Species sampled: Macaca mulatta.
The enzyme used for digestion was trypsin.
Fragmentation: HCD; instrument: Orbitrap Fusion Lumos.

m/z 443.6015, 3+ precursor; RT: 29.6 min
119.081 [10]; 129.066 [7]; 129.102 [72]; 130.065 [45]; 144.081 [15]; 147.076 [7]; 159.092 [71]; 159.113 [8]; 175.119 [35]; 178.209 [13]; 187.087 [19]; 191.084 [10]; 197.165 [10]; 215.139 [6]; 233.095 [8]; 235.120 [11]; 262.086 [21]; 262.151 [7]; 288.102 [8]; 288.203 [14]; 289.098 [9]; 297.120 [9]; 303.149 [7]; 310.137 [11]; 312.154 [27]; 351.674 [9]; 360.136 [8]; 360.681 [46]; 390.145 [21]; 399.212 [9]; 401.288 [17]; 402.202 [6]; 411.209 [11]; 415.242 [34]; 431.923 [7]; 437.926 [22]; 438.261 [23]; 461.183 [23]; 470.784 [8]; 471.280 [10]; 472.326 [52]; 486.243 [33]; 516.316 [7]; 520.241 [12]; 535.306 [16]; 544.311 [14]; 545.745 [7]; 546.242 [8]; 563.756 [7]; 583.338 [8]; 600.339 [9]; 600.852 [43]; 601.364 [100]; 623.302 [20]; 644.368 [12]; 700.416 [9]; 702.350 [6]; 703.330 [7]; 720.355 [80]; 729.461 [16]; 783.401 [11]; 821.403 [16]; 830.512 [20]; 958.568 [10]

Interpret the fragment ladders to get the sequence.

Precursor m/z 443.6015, charge 3+, neutral mass 1327.783 Da.

Take water plus a proton (19.018) as the start and read the y series from the C-terminus:
y1 175.119: +156.101 = R
y2 288.203: +113.084 = L/I
y3 401.288: +113.085 = L/I
y4 472.326: +71.038 = A
y5 601.364: +129.038 = E
y6 729.461: +128.097 = K
y7 830.512: +101.051 = T
y8 958.568: +128.056 = Q
Spacing between the final y ion and MH+: 370.22 = an unassigned stretch

Together the steps give <370.22>QTKEALLR, with each open stretch written as its mass. Each L may be isoleucine.

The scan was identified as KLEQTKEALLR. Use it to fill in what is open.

KLE weighs 370.222, for the gap of 370.22.
Its calculated mass is 1327.782 Da, and the precursor gives 1327.783.

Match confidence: near certain, 99%
Interpreted peaks: y1 at 175.119, y2 at 288.203, y3 at 401.288, y4 at 472.326, y5 at 601.364, y6 at 729.461, y7 at 830.512, y8 at 958.568, y9^2 at 544.311, y10^2 at 600.852, b5 at 600.339, y8-H2O^2 at 470.784, y8-NH3^2 at 471.280, y9-H2O^2 at 535.306, p-NH3^3 at 437.926, p-NH3^3 isotope at 438.261
Likely co-fragmented peptide: TC(cam)QAWSSMTPHSHSR (4+, m/z 443.95): b2 at 262.086, y2 at 262.151, b3 at 390.145, y3 at 399.212, b4 at 461.183, y4 at 486.243, y5 at 623.302, y6 at 720.355, y7 at 821.403